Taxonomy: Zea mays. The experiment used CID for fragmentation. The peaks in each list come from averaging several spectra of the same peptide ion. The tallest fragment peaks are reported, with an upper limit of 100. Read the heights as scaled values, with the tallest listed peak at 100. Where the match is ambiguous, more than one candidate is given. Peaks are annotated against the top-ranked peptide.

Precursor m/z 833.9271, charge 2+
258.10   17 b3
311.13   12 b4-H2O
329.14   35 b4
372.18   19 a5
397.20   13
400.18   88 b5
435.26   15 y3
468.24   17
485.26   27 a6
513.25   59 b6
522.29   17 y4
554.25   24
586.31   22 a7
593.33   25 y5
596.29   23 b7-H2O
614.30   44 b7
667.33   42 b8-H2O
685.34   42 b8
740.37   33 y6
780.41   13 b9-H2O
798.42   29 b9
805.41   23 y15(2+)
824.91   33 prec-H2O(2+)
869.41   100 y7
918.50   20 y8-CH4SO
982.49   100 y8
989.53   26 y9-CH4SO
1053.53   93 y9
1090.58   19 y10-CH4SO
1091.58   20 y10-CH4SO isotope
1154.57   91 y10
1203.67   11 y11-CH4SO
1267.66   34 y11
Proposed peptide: GAEAALTAIEM(+15.99)ASLFR
Match confidence: confident
PTMs: oxidation on M11 | Calculated mass: 1665.8396 Da | Explained intensity: 95% | Order not fixed by the main ion series: A2-E3, L14-R16